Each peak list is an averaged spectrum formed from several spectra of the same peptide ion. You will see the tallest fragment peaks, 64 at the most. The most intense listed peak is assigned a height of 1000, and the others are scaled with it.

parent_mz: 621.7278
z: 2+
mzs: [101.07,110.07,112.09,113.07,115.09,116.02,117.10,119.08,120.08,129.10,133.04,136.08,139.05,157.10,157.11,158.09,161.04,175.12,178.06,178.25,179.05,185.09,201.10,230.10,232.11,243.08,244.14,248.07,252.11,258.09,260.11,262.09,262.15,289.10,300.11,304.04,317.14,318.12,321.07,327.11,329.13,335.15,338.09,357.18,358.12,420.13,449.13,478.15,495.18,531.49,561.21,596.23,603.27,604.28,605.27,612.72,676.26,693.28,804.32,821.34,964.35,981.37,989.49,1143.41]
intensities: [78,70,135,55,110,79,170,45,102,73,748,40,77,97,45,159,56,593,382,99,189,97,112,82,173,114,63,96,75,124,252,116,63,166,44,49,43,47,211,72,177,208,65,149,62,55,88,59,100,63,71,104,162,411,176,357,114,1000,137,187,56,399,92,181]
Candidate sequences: {"TC[Carbamidomethyl]C[Carbamidomethyl]QPTC[Carbamidomethyl]C[Carbamidomethyl]R": "very high"}
Formula: C44H75N17O17S4; Protein: Keratin-associated protein 9-1 (KRTAP9-1, A8MXZ3); Location: 137-145
Assignments: immonium Q at 101.07, immonium R-NH3 at 112.09, immonium C(cam) at 133.04, y1-H2O at 157.11, y1-NH3 at 158.09, y1 at 175.12, y2-H2O at 317.14, y2 at 335.15, internal C[Carbamidomethyl]C[Carbamidomethyl]Q at 449.13, y3-NH3 at 478.15, y3 at 495.18, y4 at 596.23, parent-H2O++ at 612.72, y5-NH3 at 676.26, y5 at 693.28, y6-NH3 at 804.32, y6 at 821.34, y7-NH3 at 964.35, y7 at 981.37

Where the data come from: Taxonomy: Homo sapiens. Ion dissociation was performed by HCD.